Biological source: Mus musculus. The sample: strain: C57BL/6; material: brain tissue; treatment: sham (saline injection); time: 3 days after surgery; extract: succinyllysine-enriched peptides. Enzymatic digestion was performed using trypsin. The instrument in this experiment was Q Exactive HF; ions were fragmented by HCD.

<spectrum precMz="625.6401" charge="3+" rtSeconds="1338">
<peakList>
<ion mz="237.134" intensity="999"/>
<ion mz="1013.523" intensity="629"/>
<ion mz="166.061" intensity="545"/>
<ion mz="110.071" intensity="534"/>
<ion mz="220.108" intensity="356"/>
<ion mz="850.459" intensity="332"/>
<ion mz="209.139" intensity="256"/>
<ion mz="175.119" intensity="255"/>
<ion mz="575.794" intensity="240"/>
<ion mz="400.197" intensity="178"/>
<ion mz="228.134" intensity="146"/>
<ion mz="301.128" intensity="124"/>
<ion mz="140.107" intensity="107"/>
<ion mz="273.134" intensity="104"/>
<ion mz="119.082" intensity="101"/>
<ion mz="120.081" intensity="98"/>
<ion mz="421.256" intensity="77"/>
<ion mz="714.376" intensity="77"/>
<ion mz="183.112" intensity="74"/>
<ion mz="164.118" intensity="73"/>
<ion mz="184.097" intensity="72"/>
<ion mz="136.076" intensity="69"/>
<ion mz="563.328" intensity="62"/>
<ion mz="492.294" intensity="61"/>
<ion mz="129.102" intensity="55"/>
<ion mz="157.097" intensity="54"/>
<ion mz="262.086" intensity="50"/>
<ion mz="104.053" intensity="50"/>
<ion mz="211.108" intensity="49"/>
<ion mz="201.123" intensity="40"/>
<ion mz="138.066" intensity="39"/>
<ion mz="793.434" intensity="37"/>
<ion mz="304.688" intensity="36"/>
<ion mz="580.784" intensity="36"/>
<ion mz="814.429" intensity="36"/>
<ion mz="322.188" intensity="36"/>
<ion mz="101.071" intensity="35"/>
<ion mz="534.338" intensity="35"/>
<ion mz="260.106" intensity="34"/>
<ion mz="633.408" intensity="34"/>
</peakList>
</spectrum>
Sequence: LNMQK[+100.0160]SMQNHAAVFR 0.99
PTMs: succinylation on K5
Formula: C79H127N25O24S2
Calculated mass: 1873.8927 Da
Mass error: +3.1 ppm
Intensity explained: 24%
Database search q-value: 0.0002
Species: Mus musculus
Observed mass: 1873.898 Da
Ion assignments: y1 = 175.119; y2 = 322.188; y3 = 421.256; y4 = 492.294; y5 = 563.328; y7 = 814.429; y10^2 = 580.784; b2 = 228.134; b2-17 = 211.108; Q immonium = 101.071; M immonium = 104.053; H immonium = 110.071; F immonium = 120.081